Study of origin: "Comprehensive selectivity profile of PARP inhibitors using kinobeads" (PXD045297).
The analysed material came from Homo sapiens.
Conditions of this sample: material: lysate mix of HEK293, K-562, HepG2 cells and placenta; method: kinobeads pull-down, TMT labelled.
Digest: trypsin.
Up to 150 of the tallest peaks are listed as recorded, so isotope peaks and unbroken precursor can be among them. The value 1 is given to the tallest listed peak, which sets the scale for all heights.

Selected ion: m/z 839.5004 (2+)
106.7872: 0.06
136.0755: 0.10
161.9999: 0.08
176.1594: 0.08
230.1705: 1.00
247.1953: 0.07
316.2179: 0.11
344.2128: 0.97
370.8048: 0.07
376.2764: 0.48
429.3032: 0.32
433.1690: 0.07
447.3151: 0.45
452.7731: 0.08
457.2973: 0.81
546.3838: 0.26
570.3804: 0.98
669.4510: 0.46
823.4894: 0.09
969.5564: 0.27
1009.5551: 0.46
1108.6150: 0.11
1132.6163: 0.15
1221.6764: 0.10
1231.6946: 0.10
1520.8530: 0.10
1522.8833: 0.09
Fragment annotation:
376.2764 → y1 +K(tmt)
447.3151 → y2 +A
546.3838 → y3 +V
823.4894 → y5 +NY
1009.5551 → y7 +GE
1108.6150 → y8 +V
344.2128 → b1 +(tmt)-N
457.2973 → b2 +I
570.3804 → b3 +L
669.4510 → b4 +V
969.5564 → b7 +GEN
1132.6163 → b8 +Y
1231.6946 → b9 +V
316.2179 → a1
429.3032 → a2
136.0755 → imm Y
230.1705 → intact tag
Top hit: (tmt)-NILVGENYVAK(tmt)
Confidence in the match: very strong
Mods: a TMT 6/10/11-plex tag on the N-terminus and a TMT 6/10/11-plex tag on K11; Molecular formula: C71[13C]8H130N16[15N]2O21; Share of listed intensity explained: 90%; Cleavages seen: 9 of 10; Species: Homo sapiens